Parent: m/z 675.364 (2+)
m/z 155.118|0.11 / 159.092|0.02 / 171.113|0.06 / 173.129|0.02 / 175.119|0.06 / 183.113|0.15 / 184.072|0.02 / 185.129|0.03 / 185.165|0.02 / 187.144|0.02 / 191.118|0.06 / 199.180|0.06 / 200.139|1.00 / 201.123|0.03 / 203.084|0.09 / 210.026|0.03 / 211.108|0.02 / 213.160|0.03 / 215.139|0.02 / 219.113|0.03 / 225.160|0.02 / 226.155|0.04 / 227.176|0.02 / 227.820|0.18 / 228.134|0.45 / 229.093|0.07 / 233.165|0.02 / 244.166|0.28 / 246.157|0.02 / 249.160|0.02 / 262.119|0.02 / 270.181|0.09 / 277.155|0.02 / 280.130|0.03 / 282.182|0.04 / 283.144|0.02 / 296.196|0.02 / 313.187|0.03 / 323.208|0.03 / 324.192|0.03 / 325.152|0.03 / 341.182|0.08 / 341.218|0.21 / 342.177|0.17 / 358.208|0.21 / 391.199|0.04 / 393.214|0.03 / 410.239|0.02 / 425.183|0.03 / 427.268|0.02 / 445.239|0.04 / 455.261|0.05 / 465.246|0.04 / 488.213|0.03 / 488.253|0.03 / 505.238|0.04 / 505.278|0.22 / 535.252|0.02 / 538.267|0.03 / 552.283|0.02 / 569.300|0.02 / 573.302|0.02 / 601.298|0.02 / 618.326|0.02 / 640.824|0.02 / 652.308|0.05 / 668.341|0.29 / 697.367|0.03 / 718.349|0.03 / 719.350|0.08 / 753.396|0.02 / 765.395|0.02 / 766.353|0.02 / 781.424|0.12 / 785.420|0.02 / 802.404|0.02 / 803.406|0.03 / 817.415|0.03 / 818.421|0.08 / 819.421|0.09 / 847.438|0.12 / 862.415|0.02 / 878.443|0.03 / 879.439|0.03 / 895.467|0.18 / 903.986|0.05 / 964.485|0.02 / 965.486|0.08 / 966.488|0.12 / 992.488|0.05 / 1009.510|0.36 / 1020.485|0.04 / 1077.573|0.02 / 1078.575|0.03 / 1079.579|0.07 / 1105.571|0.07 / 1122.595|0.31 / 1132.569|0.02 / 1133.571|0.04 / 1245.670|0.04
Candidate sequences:
  NLLNNLYFNPK (confidence 99%)
Chemical formula: C63H96N16O17; Monoisotopic mass: 1348.7139 Da; Matched intensity: 62%; Bonds covered: 8 of 10; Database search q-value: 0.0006; Measured neutral mass: 1348.713 Da
Assignments: a2 = 200.14; b2 = 228.13; y8 = 1009.51; y9 = 1122.60; y5 = 668.34; y2 = 244.17; y4 = 505.28; y3 = 358.21; b3 = 341.22; y7 = 895.47; int(LNN) = 342.18; y6 = 781.42; y3-NH3 = 341.18; int(NN) = 229.09; y9-NH3 = 1105.57; int(LL-CO) = 199.18; b4 = 455.26; y8-NH3 = 992.49; y2-H2O = 226.16; int(NNLY) = 505.24; int(NLY) = 391.20; b3-H2O = 323.21; b3-NH3 = 324.19; y7-NH3 = 878.44; int(YFN) = 425.18; int(NLYF) = 538.27; y4-NH3 = 488.25; int(LL) = 227.18; b2-NH3 = 211.11; int(LY) = 277.16; b5 = 569.30; int(FN) = 262.12; a4 = 427.27; int(LY-CO) = 249.16; b5-NH3 = 552.28

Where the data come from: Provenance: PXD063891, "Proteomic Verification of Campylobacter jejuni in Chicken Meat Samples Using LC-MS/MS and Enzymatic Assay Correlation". Experimental condition: material: bacterial colonies isolated from retail chicken meat; medium: selective agar, microaerobic, 37 °C; extract: whole-cell lysate, in-gel trypsin digest. Cleavage enzyme: trypsin. Instrument | Orbitrap Exploris 240.